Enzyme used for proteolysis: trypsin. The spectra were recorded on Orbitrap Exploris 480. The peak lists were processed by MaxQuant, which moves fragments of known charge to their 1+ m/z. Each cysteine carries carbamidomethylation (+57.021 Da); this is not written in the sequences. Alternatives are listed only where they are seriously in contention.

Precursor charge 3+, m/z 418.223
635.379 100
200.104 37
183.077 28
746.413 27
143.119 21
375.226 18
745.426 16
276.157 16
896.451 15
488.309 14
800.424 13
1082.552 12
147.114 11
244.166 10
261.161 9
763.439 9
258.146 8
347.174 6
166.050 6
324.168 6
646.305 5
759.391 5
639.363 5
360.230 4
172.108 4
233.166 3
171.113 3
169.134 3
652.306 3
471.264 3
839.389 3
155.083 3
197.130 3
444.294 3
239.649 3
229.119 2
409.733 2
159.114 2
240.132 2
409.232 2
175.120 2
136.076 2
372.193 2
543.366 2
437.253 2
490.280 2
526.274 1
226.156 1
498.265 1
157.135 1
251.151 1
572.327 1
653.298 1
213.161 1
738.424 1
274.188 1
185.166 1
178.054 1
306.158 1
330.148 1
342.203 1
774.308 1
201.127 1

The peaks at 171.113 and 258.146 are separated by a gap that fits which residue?
Measured gap 87.033 versus residue mass 87.032: a match to serine (S).

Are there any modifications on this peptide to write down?
Yes, it has deamidation on N8.

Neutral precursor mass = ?
It comes to 1251.647 Da, via (m/z − 1.00728) × 3.

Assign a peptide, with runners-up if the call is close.
GISVHISN[Deamidated]AEPK (0.95)

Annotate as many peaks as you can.
a2 143.119
y1 147.114
b2 171.113
y2-H2O 226.156
b3-H2O 240.132
y2 244.166
b3 258.146
y9 2+ 498.265
y6 646.305
y7 759.391
y8 896.451
y10 1082.552

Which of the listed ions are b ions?
b2 and b3.

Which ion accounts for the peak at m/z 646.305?
Ion: y6. m/z: 646.305. Corresponds to the last 6 residues (SNAEPK), charge 1+.

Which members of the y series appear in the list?
y1, y2, y6, y7, y8, y9 and y10.